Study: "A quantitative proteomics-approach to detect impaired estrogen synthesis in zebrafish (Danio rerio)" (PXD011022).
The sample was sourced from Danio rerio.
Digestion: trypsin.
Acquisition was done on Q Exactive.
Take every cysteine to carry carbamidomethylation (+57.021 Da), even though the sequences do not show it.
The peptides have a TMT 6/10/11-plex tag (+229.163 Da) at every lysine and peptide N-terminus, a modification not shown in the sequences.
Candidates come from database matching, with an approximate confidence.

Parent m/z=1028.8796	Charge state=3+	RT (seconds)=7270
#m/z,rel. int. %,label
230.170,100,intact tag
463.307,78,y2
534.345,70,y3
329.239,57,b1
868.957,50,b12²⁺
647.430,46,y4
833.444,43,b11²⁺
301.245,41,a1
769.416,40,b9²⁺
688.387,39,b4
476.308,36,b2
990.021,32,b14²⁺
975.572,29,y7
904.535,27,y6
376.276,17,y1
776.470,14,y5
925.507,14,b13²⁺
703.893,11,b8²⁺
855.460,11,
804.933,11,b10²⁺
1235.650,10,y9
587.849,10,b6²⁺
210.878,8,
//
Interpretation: VFPDKETMMAGALEMAQEIASK
P(correct): 99%
Modified residues: only the fixed ones | Theoretical neutral mass: 3083.6314 Da | Precursor mass error: -4.7 ppm | Share of listed intensity explained: 98% | Bonds covered: 18 of 21 | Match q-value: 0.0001 | Taxon: Danio rerio